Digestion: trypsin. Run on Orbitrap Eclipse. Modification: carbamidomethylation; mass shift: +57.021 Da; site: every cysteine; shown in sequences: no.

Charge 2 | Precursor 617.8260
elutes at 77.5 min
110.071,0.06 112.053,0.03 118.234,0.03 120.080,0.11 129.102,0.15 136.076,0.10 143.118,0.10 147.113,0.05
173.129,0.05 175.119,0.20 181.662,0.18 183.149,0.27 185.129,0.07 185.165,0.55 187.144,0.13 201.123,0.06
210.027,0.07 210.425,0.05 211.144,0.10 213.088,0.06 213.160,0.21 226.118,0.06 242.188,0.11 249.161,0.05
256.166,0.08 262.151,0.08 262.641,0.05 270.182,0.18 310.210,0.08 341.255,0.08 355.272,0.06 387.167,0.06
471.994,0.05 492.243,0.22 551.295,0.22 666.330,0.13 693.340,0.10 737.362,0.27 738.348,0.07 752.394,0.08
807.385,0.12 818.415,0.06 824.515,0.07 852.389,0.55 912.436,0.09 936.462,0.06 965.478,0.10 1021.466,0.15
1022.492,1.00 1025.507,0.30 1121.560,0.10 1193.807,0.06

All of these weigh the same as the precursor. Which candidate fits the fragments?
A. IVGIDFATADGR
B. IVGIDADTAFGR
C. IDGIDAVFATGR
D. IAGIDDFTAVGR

B, namely IVGIDADTAFGR. The matched b and y ions number 8 for A, 10 for B, 3 for C and 3 for D.

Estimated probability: 99%
Peak annotations: 120.080 = imm(F) | 175.119 = y1 | 185.165 = a2 | 213.160 = b2 | 242.188 = a3 | 270.182 = b3 | 551.295 = y5 | 666.330 = y6 | 737.362 = y7 | 852.389 = y8 | 965.478 = y9 | 1022.492 = y10 | 1121.560 = y11